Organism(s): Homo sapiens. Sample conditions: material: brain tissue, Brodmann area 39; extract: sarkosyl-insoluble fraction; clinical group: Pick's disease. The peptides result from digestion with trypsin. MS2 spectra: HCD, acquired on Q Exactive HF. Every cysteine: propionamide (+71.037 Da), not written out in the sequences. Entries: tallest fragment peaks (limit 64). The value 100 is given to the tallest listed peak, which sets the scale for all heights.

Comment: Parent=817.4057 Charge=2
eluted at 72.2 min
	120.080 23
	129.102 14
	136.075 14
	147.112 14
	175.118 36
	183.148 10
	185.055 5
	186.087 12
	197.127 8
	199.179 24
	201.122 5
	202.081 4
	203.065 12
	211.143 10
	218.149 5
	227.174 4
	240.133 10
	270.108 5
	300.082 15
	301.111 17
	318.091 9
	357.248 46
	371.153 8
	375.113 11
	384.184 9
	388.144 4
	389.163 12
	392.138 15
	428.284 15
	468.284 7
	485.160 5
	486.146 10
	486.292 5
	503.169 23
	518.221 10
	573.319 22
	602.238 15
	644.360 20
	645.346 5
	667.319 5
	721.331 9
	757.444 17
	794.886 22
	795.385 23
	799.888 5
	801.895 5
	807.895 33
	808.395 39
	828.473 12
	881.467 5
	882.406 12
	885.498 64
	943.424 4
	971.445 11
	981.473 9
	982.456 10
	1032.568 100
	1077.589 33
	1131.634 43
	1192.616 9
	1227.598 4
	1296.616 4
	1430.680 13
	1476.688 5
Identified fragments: 120.080: immonium F | 129.102: y1-H2O | 147.112: y1 | 183.148: internal-PL-CO | 185.055: b2-H2O | 186.087: internal-GQ | 203.065: b2 | 211.143: internal-PL | 300.082: b3-H2O | 301.111: internal-DGQ | 318.091: b3 | 357.248: y3 | 375.113: b4 | 388.144: internal-SDGQ | 468.284: y4-H2O | 485.160: b5-H2O | 486.146: b5-NH3 | 486.292: y4 | 503.169: b5 | 573.319: y5 | 602.238: b6 | 644.360: y6 | 757.444: y7 | 808.395: parent-H2O^2+ | 828.473: y8 | 885.498: y9 | 1032.568: y10 | 1131.634: y11
What it could be: {"DSDGQVFGALASEPLK": "confident, 99%"}
PTMs: none; Chemical formula: C71H112N18O26; Mass error: -1.6 ppm; Intensity explained: 59%; Backbone bonds with an ion: 13 of 15; Species: Homo sapiens; Measured neutral mass: 1632.797 Da; Stretches of unproven order: D1-S2, P14-L15